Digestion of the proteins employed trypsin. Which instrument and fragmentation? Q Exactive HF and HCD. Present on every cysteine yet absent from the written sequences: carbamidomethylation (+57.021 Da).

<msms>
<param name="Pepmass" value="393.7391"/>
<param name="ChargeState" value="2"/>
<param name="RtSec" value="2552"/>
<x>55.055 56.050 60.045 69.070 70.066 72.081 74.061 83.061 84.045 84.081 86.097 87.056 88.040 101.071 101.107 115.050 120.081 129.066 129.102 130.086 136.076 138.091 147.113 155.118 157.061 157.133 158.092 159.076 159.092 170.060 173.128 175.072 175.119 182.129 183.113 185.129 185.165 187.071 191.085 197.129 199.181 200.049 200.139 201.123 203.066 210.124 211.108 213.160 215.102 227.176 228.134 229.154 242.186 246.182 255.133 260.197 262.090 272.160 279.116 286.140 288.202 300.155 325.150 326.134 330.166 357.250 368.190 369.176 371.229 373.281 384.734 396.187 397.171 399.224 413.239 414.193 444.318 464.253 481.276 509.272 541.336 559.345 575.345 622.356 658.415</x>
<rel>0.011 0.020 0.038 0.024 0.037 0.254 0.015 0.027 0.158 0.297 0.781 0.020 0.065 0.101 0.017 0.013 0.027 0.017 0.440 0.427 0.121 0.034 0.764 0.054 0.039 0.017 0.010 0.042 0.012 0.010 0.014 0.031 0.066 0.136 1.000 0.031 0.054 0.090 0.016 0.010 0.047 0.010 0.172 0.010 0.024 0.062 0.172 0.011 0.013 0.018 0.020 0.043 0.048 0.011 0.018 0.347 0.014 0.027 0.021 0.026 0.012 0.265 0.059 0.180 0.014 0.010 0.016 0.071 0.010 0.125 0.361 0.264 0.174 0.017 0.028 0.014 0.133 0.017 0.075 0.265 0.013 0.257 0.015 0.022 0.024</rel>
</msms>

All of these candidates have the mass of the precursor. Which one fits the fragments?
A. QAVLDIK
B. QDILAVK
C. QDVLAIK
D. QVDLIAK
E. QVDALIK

Option E. How many b and y ions match? 3 for A, 3 for B, 4 for C, 5 for D and 8 for E.

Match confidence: 0.99
Ions assigned:
147.113	y(1)
260.197	y(2)
373.281	y(3)
444.318	y(4)
559.345	y(5)
658.415	y(6)
228.134	b(2)
414.193	b(4)
129.102	y(1)-18
130.086	y(1)-17
242.186	y(2)-18
541.336	y(5)-18
210.124	b(2)-18
211.108	b(2)-17
325.150	b(3)-18
326.134	b(3)-17
396.187	b(4)-18
397.171	b(4)-17
509.272	b(5)-18
622.356	b(6)-18
101.071	a(1)
200.139	a(2)
384.734	parent-18(2+)
157.133	int(AL-28)
159.076	int(DA-28)
185.129	int(AL)
187.071	int(DA)
199.181	int(LI-28)
215.102	int(VD)
227.176	int(LI)
286.140	int(VDA)
300.155	int(DAL)
399.224	int(VDAL)
413.239	int(DALI)
72.081	imm V
84.045	imm Q-17
84.081	imm K-17
86.097	imm L/I
88.040	imm D
101.107	imm K